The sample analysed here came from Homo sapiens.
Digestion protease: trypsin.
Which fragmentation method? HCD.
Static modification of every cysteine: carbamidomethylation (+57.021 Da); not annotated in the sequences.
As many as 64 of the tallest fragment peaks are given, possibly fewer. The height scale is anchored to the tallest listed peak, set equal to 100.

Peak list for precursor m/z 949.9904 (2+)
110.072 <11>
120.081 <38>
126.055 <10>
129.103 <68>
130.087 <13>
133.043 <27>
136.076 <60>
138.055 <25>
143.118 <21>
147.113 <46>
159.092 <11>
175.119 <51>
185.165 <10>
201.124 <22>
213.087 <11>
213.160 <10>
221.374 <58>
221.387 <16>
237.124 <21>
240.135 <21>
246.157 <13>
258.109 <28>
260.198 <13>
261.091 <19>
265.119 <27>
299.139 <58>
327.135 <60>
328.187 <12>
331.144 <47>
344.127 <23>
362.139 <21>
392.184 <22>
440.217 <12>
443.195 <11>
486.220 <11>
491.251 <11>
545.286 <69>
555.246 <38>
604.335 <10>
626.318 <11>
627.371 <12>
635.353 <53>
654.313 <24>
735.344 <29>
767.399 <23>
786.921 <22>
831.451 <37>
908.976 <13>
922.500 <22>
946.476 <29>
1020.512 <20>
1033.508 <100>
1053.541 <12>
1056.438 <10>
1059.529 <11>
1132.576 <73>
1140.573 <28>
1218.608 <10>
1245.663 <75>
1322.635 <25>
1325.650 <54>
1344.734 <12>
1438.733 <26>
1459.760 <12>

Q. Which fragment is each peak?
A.
136.076	imm Y
159.092	imm W
175.119	y(1)
185.165	int VL-CO
213.160	int VL
299.139	a(2)
327.135	b(2)
328.187	int LDV
392.184	int YLD
440.217	b(3)
491.251	int YLDV
545.286	y(4)
555.246	b(4)
626.318	a(5)
654.313	b(5)
767.399	b(6)
786.921	y(14)^2+
831.451	y(7)
946.476	y(8)
1033.508	y(9)
1132.576	y(10)
1245.663	y(11)
1344.734	y(12)
1459.760	y(13)

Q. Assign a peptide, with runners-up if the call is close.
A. YYLDVLVSDASKPSWR (confidence 99%)
Likely also present: METVLGQSMSSLPLSYR (2+, m/z 949.97): b(2) 261.091, b(3) 362.139, y(5) 635.353, y(8) 922.500, y(9) 1053.541, y(10) 1140.573, y(12) 1325.650, y(13) 1438.733